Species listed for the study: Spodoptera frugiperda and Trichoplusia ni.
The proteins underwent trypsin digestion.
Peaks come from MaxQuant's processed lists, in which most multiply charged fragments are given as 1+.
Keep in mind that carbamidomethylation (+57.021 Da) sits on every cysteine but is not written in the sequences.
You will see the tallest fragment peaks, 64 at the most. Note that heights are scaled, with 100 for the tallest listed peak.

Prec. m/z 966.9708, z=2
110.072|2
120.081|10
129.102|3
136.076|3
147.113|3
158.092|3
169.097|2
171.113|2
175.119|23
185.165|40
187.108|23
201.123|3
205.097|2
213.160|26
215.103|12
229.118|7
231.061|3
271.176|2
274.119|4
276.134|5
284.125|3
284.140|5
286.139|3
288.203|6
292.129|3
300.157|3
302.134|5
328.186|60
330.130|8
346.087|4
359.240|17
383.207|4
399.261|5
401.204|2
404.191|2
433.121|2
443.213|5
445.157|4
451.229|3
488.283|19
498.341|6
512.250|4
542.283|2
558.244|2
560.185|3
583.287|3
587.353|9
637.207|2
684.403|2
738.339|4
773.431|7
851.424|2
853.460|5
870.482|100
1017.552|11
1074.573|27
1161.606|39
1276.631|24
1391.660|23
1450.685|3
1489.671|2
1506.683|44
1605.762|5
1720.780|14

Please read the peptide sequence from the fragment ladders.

The neutral mass of the precursor (m/z 966.9708, 2+) is 1931.927 Da.

Series: y; read from: C-terminus; start: water plus a proton (19.018):
y1 175.119: +156.101 = R
y2 288.203: +113.084 = L/I
y3 359.240: +71.037 = A
y4 488.283: +129.043 = E
y5 587.353: +99.070 = V
y6 773.431: +186.078 = W
y7 870.482: +97.051 = P
y8 1017.552: +147.070 = F
y9 1074.573: +57.021 = G
y10 1161.606: +87.033 = S
y11 1276.631: +115.025 = D
y12 1391.660: +115.029 = D
y13 1506.683: +115.023 = D
y14 1605.762: +99.079 = V
y15 1720.780: +115.018 = D
Spacing between the final y ion and MH+: 212.15 = a gap, perhaps L/I + V

With a proton (1.007) as the starting point, the b ladder from the N-terminus reads:
b2 213.160: +212.153 = a gap, perhaps L/I + V
b3 328.186: +115.026 = D
b5 542.283: +214.097 = a gap, perhaps D + V

Reading, N- to C-terminus: <gap 212.153>DVDDDSGFPWVEALR (unresolved stretches are given as masses). Each L may be isoleucine.

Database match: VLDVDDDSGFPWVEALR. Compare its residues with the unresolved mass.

VL accounts for the 212.153 gap (calc. 212.152).
The whole peptide comes to 1931.927 Da, against 1931.927 measured.

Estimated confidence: 99%
Identified fragments:
ion	m/z
Imm-F	120.081
y1-NH3	158.092
y1	175.119
a2	185.165
internal DV-CO	187.108
internal LD-CO	201.123
internal GF	205.097
b2	213.160
internal DV	215.103
internal LD	229.118
internal DD	231.061
y2-NH3	271.176
internal SGF-H2O	274.119
internal PW	284.140
y2	288.203
internal SGF	292.129
internal VEA	300.157
b3	328.186
internal DVD	330.130
internal DDD	346.087
y3	359.240
internal PWV	383.207
internal DDDS	433.121
internal LDVD	443.213
internal DVDD	445.157
y4	488.283
internal PWVE	512.250
b5	542.283
internal PWVEA	583.287
y5	587.353
y6	773.431
y7-NH3	853.460
y7	870.482
y8	1017.552
y9	1074.573
y10	1161.606
y11	1276.631
y12	1391.660
y13-NH3	1489.671
y13	1506.683
y14	1605.762
y15	1720.780